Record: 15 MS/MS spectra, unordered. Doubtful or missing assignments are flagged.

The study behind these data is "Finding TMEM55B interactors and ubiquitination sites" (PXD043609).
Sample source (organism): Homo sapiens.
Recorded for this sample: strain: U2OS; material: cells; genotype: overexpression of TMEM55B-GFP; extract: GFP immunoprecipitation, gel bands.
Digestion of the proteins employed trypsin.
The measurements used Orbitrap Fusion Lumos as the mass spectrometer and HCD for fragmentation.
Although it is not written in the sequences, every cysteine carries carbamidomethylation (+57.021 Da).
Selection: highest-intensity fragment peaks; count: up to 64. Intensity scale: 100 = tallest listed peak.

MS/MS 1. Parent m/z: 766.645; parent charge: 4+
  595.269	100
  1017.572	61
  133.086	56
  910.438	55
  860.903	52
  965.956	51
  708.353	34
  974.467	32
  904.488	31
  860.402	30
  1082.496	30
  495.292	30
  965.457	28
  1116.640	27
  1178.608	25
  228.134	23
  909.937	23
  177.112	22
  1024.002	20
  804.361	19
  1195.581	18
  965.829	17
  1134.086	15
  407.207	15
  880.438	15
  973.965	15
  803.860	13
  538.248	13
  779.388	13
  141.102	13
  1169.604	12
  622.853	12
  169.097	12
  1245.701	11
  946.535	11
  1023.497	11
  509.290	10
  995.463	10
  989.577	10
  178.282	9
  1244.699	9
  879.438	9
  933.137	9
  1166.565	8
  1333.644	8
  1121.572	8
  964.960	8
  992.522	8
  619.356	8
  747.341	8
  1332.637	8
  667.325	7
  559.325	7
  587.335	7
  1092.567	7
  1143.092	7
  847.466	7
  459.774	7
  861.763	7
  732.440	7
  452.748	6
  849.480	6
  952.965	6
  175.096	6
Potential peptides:
  APVTLHLDGIVQVLNCHLSDTAIGMMTR picked at isotope +1	strong
Modifications: only the fixed ones
Molecular formula: C131H220N38O40S3
Protein: Protein VAC14 homolog (VAC14, Q08AM6)
Position in protein: 391-418
Ion assignments: 407.207 = y_3, 538.248 = y_4, 595.269 = y_5, 708.353 = y_6, 779.388 = y_7, 880.438 = y_8, 995.463 = y_9, 1082.496 = y_10, 1195.581 = y_11, 1332.637 = y_12, 803.860 = y_14++, 860.402 = y_15++, 909.937 = y_16++, 973.965 = y_17++, 1023.497 = y_18++, 169.097 = b_2, 619.356 = b_6, 732.440 = b_7, 847.466 = b_8, 904.488 = b_9, 452.748 = b_9++, 1017.572 = b_10, 509.290 = b_10++, 1116.640 = b_11, 1244.699 = b_12, 622.853 = b_12++, 964.960 = y_17-H2O++, 965.457 = y_17-NH3++, 1134.086 = b_21-NH3++, 1169.604 = b_22-NH3++, 141.102 = a_2, 989.577 = a_10, 228.134 = int(VQ), 804.361 = y_14++ isotope, 860.903 = y_15++ isotope, 910.438 = y_16++ isotope, 965.956 = y_17-NH3++ isotope, 974.467 = y_17++ isotope, 1024.002 = y_18++ isotope, 1245.701 = b_12 isotope, 1333.644 = y_12 isotope

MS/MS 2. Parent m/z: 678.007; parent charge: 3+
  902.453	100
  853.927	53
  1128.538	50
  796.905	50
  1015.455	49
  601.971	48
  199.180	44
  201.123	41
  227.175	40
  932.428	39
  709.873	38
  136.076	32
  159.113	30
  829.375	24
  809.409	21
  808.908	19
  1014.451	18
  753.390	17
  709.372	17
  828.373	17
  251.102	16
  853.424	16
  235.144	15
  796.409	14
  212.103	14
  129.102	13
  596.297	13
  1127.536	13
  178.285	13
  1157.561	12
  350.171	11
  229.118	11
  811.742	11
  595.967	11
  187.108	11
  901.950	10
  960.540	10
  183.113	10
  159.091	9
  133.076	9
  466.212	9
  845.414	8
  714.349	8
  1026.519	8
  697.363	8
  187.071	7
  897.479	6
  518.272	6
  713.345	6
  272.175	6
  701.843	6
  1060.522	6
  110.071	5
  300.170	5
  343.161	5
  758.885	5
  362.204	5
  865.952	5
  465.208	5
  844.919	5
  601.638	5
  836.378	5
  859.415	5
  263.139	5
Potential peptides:
  EVPNSSPPRYEFLWGPR picked at isotope +1	weak
Ion assignments: 272.175 = y_2, 709.372 = y_11++, 796.409 = y_13++, 853.424 = y_14++, 901.950 = y_15++, 601.638 = y_15+++, 229.118 = b_2, 1127.536 = b_10, 758.885 = b_13++, 844.919 = y_14-NH3++, 201.123 = a_2, 136.076 = Y immonium, 159.091 = W immonium, 601.971 = y_15+++ isotope, 709.873 = y_11++ isotope, 796.905 = y_13++ isotope, 845.414 = y_14-NH3++ isotope, 853.927 = y_14++ isotope, 902.453 = y_15++ isotope, 1128.538 = b_10 isotope

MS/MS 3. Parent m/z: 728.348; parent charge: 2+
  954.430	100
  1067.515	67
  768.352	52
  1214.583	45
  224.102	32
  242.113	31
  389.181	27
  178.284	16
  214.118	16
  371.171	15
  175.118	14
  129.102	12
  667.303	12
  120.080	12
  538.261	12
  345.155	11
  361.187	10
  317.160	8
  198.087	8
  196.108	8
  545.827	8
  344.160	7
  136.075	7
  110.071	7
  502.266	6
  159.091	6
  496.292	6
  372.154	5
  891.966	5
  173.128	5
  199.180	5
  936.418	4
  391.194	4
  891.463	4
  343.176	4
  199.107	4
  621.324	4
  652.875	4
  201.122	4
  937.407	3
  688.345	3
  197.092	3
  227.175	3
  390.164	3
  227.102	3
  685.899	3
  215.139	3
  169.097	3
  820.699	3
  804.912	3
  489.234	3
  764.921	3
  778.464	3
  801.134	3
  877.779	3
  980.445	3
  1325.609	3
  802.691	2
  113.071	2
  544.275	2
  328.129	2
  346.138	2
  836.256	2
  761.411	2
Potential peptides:
  [Delta:H(2)C(2)]-NTFLWTEFTDR	strong
Modifications: an acetaldehyde adduct on the N-terminus
Protein: Type 1 phosphatidylinositol 4,5-bisphosphate 4-phosphatase (PIP4P1, Q86T03)
Position in protein: 179-189
Ion assignments: 175.118 = y_1, 391.194 = y_3, 538.261 = y_4, 667.303 = y_5, 768.352 = y_6, 954.430 = y_7, 1067.515 = y_8, 1214.583 = y_9, 242.113 = b_2, 389.181 = b_3, 502.266 = b_4, 688.345 = b_5, 936.418 = y_7-H2O, 937.407 = y_7-NH3, 224.102 = b_2-H2O, 371.171 = b_3-H2O, 372.154 = b_3-NH3, 113.071 = a_1, 214.118 = a_2, 361.187 = a_3, 120.080 = F immonium, 159.091 = W immonium

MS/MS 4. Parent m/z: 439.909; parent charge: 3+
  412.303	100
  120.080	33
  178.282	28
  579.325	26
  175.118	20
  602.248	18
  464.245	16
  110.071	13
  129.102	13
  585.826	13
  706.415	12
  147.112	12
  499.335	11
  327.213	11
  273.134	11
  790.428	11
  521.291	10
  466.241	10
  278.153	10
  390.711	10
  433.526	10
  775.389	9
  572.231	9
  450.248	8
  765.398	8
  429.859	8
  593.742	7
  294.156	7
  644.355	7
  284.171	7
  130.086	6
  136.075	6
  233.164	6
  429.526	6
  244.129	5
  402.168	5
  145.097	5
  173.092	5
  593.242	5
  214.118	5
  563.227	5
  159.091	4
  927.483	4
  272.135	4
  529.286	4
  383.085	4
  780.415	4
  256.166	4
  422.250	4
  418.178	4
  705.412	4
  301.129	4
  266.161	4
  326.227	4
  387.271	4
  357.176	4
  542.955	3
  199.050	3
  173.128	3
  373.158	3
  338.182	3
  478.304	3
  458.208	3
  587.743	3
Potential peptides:
  FLRPFEHIMK	very strong
Modifications: none
Molecular formula: C63H96N16O13S
Ion assignments: 147.112 = y_1, 278.153 = y_2, 529.286 = y_8++, 585.826 = y_9++, 790.428 = b_6, 927.483 = b_7, 464.245 = b_7++, 129.102 = y_1-H2O, 130.086 = y_1-NH3, 644.355 = b_5-NH3, 233.164 = a_2, 110.071 = H immonium, 120.080 = F immonium

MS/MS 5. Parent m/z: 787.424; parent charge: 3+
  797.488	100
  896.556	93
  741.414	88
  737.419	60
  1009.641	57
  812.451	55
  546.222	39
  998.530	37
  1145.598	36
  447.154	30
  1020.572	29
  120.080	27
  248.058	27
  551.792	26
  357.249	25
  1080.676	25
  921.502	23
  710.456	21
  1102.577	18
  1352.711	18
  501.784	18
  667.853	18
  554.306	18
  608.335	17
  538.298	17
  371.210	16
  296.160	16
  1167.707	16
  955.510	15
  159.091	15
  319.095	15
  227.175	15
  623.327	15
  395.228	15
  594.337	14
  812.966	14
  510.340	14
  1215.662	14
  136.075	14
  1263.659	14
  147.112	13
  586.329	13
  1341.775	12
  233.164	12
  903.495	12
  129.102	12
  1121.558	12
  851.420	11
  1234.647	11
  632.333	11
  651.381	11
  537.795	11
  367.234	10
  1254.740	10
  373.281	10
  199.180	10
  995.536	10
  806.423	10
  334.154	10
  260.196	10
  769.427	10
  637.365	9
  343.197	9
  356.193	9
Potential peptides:
  [Delta:H(2)C(2)]-ESKKEDLVFIFWAPESAPLK	weak
Ion assignments: 147.112 = y_1, 260.196 = y_2, 357.249 = y_3, 741.414 = y_7, 371.210 = y_7++, 812.451 = y_8, 998.530 = y_9, 1145.598 = y_10, 995.536 = y_17++, 955.510 = b_8, 1102.577 = b_9, 551.792 = b_9++, 1215.662 = b_10, 608.335 = b_10++, 129.102 = y_1-H2O, 343.197 = a_3, 120.080 = F immonium, 159.091 = W immonium

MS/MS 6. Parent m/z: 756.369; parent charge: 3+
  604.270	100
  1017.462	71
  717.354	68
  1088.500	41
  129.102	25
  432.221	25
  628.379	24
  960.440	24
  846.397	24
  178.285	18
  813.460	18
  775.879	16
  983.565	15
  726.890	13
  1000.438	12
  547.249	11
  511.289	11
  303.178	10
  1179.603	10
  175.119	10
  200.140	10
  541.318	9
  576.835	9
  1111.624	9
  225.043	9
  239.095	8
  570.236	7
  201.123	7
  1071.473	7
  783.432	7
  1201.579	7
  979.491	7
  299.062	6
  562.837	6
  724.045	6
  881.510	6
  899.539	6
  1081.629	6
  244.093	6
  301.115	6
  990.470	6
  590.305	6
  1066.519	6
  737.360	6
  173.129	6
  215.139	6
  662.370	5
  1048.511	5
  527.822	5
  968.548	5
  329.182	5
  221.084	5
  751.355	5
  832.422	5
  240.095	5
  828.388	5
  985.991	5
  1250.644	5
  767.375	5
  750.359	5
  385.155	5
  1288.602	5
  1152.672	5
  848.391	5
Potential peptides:
  AKES[Phospho]LKELSLAGNELGDEGAR	strong
Modifications: phosphorylation on S4
Molecular formula: C91H156N27O38P
Protein: Ribonuclease inhibitor (RNH1, P13489)
Position in protein: 282-302
Ion assignments: 175.119 = y_1, 303.178 = y_3, 432.221 = y_4, 547.249 = y_5, 604.270 = y_6, 717.354 = y_7, 846.397 = y_8, 960.440 = y_9, 1017.462 = y_10, 1088.500 = y_11, 1201.579 = y_12, 200.140 = b_2, 329.182 = b_3, 737.360 = b_6, 979.491 = b_8, 1066.519 = b_9, 1179.603 = b_10, 590.305 = b_10++, 1250.644 = b_11, 775.879 = b_14++, 832.422 = b_15++, 828.388 = y_8-H2O, 1000.438 = y_10-NH3, 1071.473 = y_11-NH3, 511.289 = b_5-H3PO4, 848.391 = b_7-H2O, 881.510 = b_8-H3PO4, 968.548 = b_9-H3PO4, 1048.511 = b_9-H2O, 1081.629 = b_10-H3PO4, 541.318 = b_10-H3PO4++, 1152.672 = b_11-H3PO4, 576.835 = b_11-H3PO4++, 662.370 = b_13-H3PO4++, 726.890 = b_14-H3PO4++, 783.432 = b_15-H3PO4++, 750.359 = p-H2O+++, 173.129 = int(LS-CO), 201.123 = int(LS), 244.093 = int(NE), 301.115 = int(GNE)

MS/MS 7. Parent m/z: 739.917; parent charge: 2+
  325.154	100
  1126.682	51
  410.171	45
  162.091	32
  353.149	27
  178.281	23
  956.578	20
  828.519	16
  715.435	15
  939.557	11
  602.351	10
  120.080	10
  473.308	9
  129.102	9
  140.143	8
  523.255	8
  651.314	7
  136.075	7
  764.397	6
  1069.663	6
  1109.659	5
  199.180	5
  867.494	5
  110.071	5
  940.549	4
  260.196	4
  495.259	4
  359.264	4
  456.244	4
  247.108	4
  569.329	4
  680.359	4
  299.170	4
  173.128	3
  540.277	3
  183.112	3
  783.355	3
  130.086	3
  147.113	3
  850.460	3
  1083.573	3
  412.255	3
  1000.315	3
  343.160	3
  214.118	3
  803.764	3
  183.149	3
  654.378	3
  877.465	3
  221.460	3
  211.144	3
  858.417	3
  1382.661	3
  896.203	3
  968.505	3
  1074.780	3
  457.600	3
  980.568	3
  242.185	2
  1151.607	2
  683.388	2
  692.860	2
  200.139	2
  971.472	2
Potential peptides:
  [Delta:H(2)C(2)]-YYGLQILENVIK	strong
Modifications: an acetaldehyde adduct on the N-terminus
Protein: Exportin-1 (XPO1, O14980)
Position in protein: 77-88
Ion assignments: 147.113 = y_1, 260.196 = y_2, 359.264 = y_3, 473.308 = y_4, 602.351 = y_5, 715.435 = y_6, 828.519 = y_7, 956.578 = y_8, 1069.663 = y_9, 1126.682 = y_10, 353.149 = b_2, 410.171 = b_3, 523.255 = b_4, 651.314 = b_5, 764.397 = b_6, 129.102 = y_1-H2O, 130.086 = y_1-NH3, 242.185 = y_2-H2O, 939.557 = y_8-NH3, 1109.659 = y_10-NH3, 162.091 = a_1, 325.154 = a_2, 495.259 = a_4, 214.118 = int(NV), 299.170 = int(GLQ), 343.160 = int(ENV), 412.255 = int(GLQI), 456.244 = int(LENV), 136.075 = Y immonium

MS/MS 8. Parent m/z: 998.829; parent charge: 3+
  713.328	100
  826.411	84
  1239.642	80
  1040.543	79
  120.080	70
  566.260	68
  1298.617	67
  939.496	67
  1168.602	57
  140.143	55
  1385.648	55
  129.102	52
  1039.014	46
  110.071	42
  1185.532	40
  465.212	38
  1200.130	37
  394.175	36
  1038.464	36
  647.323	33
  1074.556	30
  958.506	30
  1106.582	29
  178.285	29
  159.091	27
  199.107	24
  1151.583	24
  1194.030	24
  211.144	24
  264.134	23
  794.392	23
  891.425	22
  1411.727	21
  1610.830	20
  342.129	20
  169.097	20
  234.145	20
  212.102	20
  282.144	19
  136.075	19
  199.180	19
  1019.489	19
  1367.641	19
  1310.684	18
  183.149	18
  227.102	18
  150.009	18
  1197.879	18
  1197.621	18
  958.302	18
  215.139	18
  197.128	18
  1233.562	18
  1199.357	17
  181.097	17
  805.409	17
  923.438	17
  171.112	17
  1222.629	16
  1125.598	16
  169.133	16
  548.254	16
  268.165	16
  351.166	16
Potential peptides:
  [Delta:H(2)C(2)]-MKFDVFEDFISPTTAAQTLLFTACSK	very weak
Ion assignments: 234.145 = y_2, 394.175 = y_3, 465.212 = y_4, 566.260 = y_5, 713.328 = y_6, 826.411 = y_7, 939.496 = y_8, 1040.543 = y_9, 1168.602 = y_10, 1239.642 = y_11, 1310.684 = y_12, 1411.727 = y_13, 805.409 = y_15++, 548.254 = b_4, 647.323 = b_5, 794.392 = b_6, 923.438 = b_7, 1038.464 = b_8, 1185.532 = b_9, 1298.617 = b_10, 1385.648 = b_11, 129.102 = y_1-H2O, 1151.583 = y_10-NH3, 1367.641 = b_11-H2O, 1019.489 = b_18-H2O++, 171.112 = int(PT-CO), 181.097 = int(PT-H2O), 197.128 = int(TL-H2O), 199.107 = int(PT), 215.139 = int(TL), 120.080 = F immonium

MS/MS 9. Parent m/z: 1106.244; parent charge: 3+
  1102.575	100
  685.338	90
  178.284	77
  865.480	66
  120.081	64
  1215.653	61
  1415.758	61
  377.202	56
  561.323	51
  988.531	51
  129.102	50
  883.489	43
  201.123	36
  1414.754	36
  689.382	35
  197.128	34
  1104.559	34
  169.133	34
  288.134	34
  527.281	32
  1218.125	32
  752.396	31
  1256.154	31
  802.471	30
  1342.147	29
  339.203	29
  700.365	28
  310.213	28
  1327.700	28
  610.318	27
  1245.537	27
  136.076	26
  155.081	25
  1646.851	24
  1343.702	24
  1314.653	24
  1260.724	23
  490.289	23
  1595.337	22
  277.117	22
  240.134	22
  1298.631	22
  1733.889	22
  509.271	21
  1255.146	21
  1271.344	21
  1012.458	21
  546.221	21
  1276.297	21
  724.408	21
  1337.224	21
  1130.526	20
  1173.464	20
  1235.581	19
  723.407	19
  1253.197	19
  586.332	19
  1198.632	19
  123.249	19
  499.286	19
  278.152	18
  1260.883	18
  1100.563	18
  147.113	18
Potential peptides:
  AAPVSGSVTIPVLFNESTMAQLNGELQALTEK picked at isotope +1	very strong
Modifications: none
Molecular formula: C145H239N37O49S
Protein: Protein FAM171A2 (FAM171A2, A8MVW0)
Position in protein: 609-640
Ion assignments: 147.113 = y_1, 377.202 = y_3, 490.289 = y_4, 561.323 = y_5, 689.382 = y_6, 802.471 = y_7, 988.531 = y_9, 1102.575 = y_10, 1215.653 = y_11, 1343.702 = y_12, 1414.754 = y_13, 1646.851 = y_15, 1733.889 = y_16, 240.134 = b_3, 339.203 = b_4, 883.489 = b_10, 129.102 = y_1-H2O, 1198.632 = y_11-NH3, 752.396 = b_9-H2O, 865.480 = b_10-H2O, 310.213 = int(IPV), 527.281 = int(PVSGSV), 700.365 = int(PVLFNE), 120.081 = F immonium, 1415.758 = y_13 isotope

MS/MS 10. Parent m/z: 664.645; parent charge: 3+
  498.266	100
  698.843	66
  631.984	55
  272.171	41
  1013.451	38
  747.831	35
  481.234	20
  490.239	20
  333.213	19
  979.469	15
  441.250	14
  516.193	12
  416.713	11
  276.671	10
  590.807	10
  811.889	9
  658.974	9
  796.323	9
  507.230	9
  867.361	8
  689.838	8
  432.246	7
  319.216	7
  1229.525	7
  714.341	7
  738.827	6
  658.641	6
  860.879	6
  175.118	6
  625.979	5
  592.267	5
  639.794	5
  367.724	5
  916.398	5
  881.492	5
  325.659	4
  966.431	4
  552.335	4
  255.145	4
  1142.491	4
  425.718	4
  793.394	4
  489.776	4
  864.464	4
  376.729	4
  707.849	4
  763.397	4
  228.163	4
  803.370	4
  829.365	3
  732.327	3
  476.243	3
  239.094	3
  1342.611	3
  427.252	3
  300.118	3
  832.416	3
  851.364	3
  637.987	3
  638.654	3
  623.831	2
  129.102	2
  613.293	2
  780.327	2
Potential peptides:
  VRRAS[Phospho]ISEPSDTDPEPR	very strong
Modifications: phosphorylation on S5
Molecular formula: C78H131N26O33P
Protein: Serine/threonine-protein kinase 11-interacting protein (STK11IP, Q8N1F8)
Position in protein: 383-399
Ion assignments: 175.118 = y_1, 272.171 = y_2, 498.266 = y_4, 613.293 = y_5, 714.341 = y_6, 829.365 = y_7, 916.398 = y_8, 1013.451 = y_9, 507.230 = y_9++, 1142.491 = y_10, 1229.525 = y_11, 1342.611 = y_12, 325.659 = b_5++, 763.397 = b_6, 425.718 = b_7++, 979.469 = b_8, 490.239 = b_8++, 639.794 = b_11++, 747.831 = b_13++, 860.879 = b_15++, 255.145 = y_2-NH3, 552.335 = b_5-H3PO4, 276.671 = b_5-H3PO4++, 333.213 = b_6-H3PO4++, 832.416 = b_7-H2O, 376.729 = b_7-H3PO4++, 416.713 = b_7-H2O++, 881.492 = b_8-H3PO4, 441.250 = b_8-H3PO4++, 489.776 = b_9-H3PO4++, 590.807 = b_11-H3PO4++, 698.843 = b_13-H3PO4++, 738.827 = b_13-H2O++, 811.889 = b_15-H3PO4++, 631.984 = p-H3PO4+++, 658.641 = p-H2O+++, 658.974 = p-NH3+++, 300.118 = int(PSD), 516.193 = int(PSDTD)

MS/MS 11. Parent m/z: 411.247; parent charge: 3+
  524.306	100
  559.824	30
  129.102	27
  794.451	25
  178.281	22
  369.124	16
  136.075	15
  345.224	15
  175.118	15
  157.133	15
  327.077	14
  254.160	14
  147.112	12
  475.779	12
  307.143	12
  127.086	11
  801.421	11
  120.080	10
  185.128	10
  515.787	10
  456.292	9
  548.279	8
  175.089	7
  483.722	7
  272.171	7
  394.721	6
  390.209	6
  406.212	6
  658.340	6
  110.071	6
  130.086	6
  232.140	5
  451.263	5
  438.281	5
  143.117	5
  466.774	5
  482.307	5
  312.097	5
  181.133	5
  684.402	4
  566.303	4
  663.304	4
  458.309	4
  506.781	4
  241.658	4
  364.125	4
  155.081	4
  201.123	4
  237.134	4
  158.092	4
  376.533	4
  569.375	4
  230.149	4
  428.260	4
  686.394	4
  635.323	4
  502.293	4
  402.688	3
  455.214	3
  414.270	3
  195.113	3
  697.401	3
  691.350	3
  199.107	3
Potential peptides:
  IAPRPASGPIRP	very strong
Modifications: none
Molecular formula: C55H94N18O14
Protein: Large ribosomal subunit protein eL13 (RPL13, P26373)
Position in protein: 46-57
Ion assignments: 272.171 = y_2, 482.307 = y_4, 241.658 = y_4++, 697.401 = y_7, 794.451 = y_8, 475.779 = y_9++, 524.306 = y_10++, 559.824 = y_11++, 185.128 = b_2, 438.281 = b_4, 254.160 = y_2-H2O, 466.774 = y_9-H2O++, 515.787 = y_10-NH3++, 157.133 = a_2, 566.303 = int(PRPASG)

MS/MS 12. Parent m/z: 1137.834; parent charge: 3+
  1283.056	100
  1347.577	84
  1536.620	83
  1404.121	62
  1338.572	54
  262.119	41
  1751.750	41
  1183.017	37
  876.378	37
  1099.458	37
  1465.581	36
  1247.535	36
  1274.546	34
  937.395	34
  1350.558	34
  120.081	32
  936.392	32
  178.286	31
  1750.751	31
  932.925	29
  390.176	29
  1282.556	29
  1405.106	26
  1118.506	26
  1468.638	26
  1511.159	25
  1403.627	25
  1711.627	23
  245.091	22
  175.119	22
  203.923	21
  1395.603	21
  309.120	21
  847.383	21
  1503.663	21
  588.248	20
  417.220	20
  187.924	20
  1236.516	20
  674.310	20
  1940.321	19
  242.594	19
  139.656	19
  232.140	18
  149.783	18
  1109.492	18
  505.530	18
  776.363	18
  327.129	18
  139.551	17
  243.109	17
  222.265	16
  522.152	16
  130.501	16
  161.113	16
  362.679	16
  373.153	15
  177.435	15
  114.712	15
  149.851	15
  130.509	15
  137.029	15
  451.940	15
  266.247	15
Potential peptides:
  FNQSQLEAEEN[Deamidated]EQITIADNHYCSSGQGQGR	weak
  FNQSQLEAEENEQ[Deamidated]ITIADNHYCSSGQGQGR	very weak
The fragments leave the site open.
Ion assignments, assuming the first: 175.119 = y_1, 232.140 = y_2, 417.220 = y_4, 776.363 = y_8, 936.392 = y_9, 1099.458 = y_10, 1236.516 = y_11, 1350.558 = y_12, 1465.581 = y_13, 1536.620 = y_14, 1750.751 = y_16, 1183.017 = y_21++, 1247.535 = y_22++, 1283.056 = y_23++, 1347.577 = y_24++, 1404.121 = y_25++, 262.119 = b_2, 390.176 = b_3, 1109.492 = y_20-H2O++, 1274.546 = y_23-NH3++, 1338.572 = y_24-H2O++, 1395.603 = y_25-NH3++, 245.091 = b_2-NH3, 373.153 = b_3-NH3, 588.248 = b_5-NH3, 243.109 = int(NQ), 120.081 = F immonium, 937.395 = y_9 isotope, 1751.750 = y_16 isotope

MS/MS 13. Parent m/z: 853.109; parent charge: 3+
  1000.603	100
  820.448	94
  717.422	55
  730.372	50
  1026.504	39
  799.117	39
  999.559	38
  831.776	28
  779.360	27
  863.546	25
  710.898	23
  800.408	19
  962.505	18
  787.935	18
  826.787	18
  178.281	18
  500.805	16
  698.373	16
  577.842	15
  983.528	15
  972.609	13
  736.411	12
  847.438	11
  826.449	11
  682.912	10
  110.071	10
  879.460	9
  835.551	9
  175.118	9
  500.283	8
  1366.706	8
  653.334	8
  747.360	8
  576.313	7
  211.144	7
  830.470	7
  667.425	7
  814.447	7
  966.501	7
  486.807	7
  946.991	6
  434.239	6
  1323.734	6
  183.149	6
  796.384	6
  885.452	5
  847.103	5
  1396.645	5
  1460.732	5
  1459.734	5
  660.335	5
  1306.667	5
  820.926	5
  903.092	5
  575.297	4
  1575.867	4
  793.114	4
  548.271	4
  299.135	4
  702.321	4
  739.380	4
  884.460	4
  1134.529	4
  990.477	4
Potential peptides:
  RIINLGPVHPGPLS[Phospho]PEPQPM[Oxidation]GVR	strong
Modifications: phosphorylation on S14 and oxidation on M20
Molecular formula: C110H182N33O33PS
Protein: Type 1 phosphatidylinositol 4,5-bisphosphate 4-phosphatase (PIP4P1, Q86T03)
Position in protein: 149-171
Ion assignments: 175.118 = y_1, 575.297 = y_5, 800.408 = y_7, 1026.504 = y_9, 702.321 = y_12++, 779.360 = y_14++, 667.425 = b_6, 863.546 = b_8, 1000.603 = b_9, 500.805 = b_9++, 577.842 = b_11++, 682.912 = b_13++, 879.460 = b_16++, 736.411 = y_7-CH4SO, 962.505 = y_9-CH4SO, 548.271 = y_10-H3PO4++, 653.334 = y_12-H3PO4++, 1459.734 = y_14-H3PO4, 730.372 = y_14-H3PO4++, 747.360 = y_14-CH4SO++, 717.422 = b_14-H3PO4++, 830.470 = b_16-H3PO4++, 835.551 = a_8, 972.609 = a_9, 820.448 = p-H3PO4+++, 831.776 = p-CH4SO+++, 847.103 = p-H2O+++, 847.438 = p-NH3+++, 183.149 = int(PL-CO), 211.144 = int(PL), 110.071 = H immonium, 1460.732 = y_14-H3PO4 isotope

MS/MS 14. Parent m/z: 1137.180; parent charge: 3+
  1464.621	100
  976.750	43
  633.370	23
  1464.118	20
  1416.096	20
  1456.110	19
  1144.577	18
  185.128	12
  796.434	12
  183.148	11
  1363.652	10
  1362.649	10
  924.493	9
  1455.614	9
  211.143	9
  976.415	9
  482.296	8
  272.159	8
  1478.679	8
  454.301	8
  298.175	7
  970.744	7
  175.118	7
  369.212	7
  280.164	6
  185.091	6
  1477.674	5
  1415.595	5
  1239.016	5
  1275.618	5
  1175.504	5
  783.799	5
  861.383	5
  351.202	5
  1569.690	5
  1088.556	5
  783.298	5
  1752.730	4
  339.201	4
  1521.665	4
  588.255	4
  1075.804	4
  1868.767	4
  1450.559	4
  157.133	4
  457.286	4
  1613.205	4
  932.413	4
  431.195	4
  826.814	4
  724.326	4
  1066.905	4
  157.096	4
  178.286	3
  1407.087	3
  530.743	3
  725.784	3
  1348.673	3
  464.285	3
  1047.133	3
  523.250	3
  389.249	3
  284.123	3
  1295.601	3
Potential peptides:
  LASPLPPQEASN[Deamidated]HAQDCDDSMGYQYPFTLR	weak
  LASPLPPQEASNHAQ[Deamidated]DCDDSMGYQYPFTLR	very weak
  LASPLPPQEASNHAQDCDDSMGYQYPFTLR picked at isotope +1	very weak
Protein: Ubiquitin carboxyl-terminal hydrolase 32 (USP32, Q8NFA0)
Position in protein: 1129-1158
Ion assignments, assuming the first: 175.118 = y_1, 389.249 = y_3, 633.370 = y_5, 796.434 = y_6, 924.493 = y_7, 1144.577 = y_9, 1275.618 = y_10, 1362.649 = y_11, 1477.674 = y_12, 1752.730 = y_14, 1239.016 = y_21++, 1416.096 = y_24++, 1464.621 = y_25++, 1569.690 = y_27++, 1613.205 = y_28++, 1075.804 = y_28+++, 185.128 = b_2, 272.159 = b_3, 369.212 = b_4, 482.296 = b_5, 1407.087 = y_24-H2O++, 1455.614 = y_25-H2O++, 1456.110 = y_25-NH3++, 351.202 = b_4-H2O, 464.285 = b_5-H2O, 157.133 = a_2, 454.301 = a_5, 157.096 = int(SP-CO), 183.148 = int(PL-CO), 185.091 = int(SP), 211.143 = int(PL), 280.164 = int(SPL-H2O), 298.175 = int(SPL), 523.250 = int(PPQEA), 1363.652 = y_11 isotope, 1478.679 = y_12 isotope

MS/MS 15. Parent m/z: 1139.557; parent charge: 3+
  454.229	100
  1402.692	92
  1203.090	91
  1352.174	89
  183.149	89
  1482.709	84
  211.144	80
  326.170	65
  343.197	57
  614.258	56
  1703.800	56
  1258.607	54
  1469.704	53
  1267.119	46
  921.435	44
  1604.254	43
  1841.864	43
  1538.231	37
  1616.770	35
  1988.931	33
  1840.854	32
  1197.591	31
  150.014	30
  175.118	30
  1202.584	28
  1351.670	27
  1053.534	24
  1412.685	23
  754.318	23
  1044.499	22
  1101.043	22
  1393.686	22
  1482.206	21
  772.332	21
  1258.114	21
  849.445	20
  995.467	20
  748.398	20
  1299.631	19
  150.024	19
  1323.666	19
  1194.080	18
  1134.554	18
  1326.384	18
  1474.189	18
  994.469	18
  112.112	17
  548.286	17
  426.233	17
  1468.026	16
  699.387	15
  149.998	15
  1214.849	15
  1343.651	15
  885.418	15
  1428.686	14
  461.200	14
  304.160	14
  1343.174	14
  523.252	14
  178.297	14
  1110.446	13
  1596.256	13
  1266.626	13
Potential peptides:
  [Delta:H(2)C(2)]-LADQCTGLQGFLVFHSFGGGTGSGFTSLLMER	strong
Modifications: an acetaldehyde adduct on the N-terminus
Ion assignments: 175.118 = y_1, 304.160 = y_2, 548.286 = y_4, 748.398 = y_6, 849.445 = y_7, 1053.534 = y_9, 1197.591 = y_11, 1412.685 = y_14, 1469.704 = y_15, 1616.770 = y_16, 1703.800 = y_17, 1840.854 = y_18, 994.469 = y_19++, 1202.584 = y_23++, 1266.626 = y_24++, 1351.670 = y_26++, 1482.206 = y_28++, 211.144 = b_2, 326.170 = b_3, 454.229 = b_4, 614.258 = b_5, 772.332 = b_7, 885.418 = b_8, 1194.080 = y_23-NH3++, 1258.114 = y_24-NH3++, 1393.686 = y_27-NH3++, 754.318 = b_7-H2O, 995.467 = b_9-H2O, 1482.709 = b_29-H2O++, 112.112 = a_1, 183.149 = a_2, 426.233 = a_4, 1258.607 = y_24-NH3++ isotope, 1841.864 = y_18 isotope